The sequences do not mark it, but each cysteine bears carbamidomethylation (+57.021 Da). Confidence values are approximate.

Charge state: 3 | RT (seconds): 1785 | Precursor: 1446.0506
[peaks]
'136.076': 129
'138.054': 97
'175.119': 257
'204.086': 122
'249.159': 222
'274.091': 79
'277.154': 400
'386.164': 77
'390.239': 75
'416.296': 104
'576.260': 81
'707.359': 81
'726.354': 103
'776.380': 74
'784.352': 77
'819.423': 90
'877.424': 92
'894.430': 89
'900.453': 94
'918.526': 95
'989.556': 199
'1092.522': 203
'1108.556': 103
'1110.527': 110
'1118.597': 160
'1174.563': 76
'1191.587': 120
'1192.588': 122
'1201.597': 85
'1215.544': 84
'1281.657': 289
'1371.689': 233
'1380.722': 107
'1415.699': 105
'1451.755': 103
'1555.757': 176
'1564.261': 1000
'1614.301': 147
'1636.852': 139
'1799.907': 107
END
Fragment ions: imm(Y) at 136.076, y_1 at 175.119, a_2 at 249.159, b_2 at 277.154, internal PNSS at 386.164, b_3 at 390.239, y_3 at 416.296, b_6 at 707.359, b_7-H2O at 776.380, b_8-H2O at 877.424, y_15(2+) at 900.453, y_7 at 918.526, y_8 at 989.556, b_10-H2O at 1092.522, y_19(2+) at 1108.556, b_10 at 1110.527, y_9 at 1118.597, b_11-H2O at 1191.587, b_11-NH3 at 1192.588, y_21(2+) at 1201.597, y_10 at 1281.657, y_25(2+) at 1371.689, y_11 at 1380.722, y_12 at 1451.755, y_29-NH3(2+) at 1555.757, y_29(2+) at 1564.261, y_14 at 1636.852, y_15 at 1799.907
Candidate: IYISETSTNTVPNSSPTAASVSTDIYGQAVYEACQTILKR
Reliability: very likely, 90%
Modifications: only the fixed ones; Formula: C187H299N49O67S; Precursor mass error: +1.9 ppm; Matched intensity: 81%; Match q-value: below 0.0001

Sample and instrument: The protein sample was treated with trypsin for digestion. Data acquired on Orbitrap Exploris 480.